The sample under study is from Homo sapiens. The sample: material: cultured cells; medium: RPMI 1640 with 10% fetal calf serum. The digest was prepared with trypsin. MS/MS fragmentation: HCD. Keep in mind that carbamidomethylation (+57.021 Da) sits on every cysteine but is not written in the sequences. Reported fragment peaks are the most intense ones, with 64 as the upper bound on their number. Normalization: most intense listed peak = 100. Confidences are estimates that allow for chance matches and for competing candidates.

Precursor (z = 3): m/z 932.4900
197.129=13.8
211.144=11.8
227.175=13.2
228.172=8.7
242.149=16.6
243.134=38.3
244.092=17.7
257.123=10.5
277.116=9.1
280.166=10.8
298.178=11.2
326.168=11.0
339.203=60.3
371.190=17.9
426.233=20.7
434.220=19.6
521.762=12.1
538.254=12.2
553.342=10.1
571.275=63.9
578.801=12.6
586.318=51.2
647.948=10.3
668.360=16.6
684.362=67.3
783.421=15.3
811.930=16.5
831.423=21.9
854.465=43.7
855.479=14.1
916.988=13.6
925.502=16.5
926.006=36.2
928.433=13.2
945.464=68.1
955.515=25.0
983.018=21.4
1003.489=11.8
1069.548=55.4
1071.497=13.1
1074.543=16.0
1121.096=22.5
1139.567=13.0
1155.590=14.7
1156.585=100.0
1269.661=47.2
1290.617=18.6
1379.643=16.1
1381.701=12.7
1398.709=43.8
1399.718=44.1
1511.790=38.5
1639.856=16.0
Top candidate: SPLQELYNPIQLELSNTAVLHQMR as its M+1 isotope (probable)
Mods: none; Calculated monoisotopic mass: 2793.4483 Da; Intensity explained: 77%; Backbone bonds with an ion: 17 of 23; Source protein: Carbohydrate sulfotransferase 11 (CHST11, Q9NPF2)
What each peak is:
mz,ion
434.22,y3
571.28,y4
684.36,y5
783.42,y6
854.47,y7
955.52,y8
1069.55,y9
1156.59,y10
578.80,y10 2+
1269.66,y11
1398.71,y12
1511.79,y13
1639.86,y14
925.50,y16 2+
298.18,b3
426.23,b4
668.36,b6
831.42,b7
945.46,b8
1155.59,b10
1139.57,y10-NH3
1381.70,y12-NH3
811.93,y14-NH3 2+
916.99,y16-NH3 2+
280.17,b3-H2O
538.25,b5-NH3
928.43,b8-NH3
211.14,internal PL
242.15,internal LQ
243.13,internal EL
339.20,internal PLQ
371.19,internal LQE
926.01,y16 2+ isotope
1399.72,y12 isotope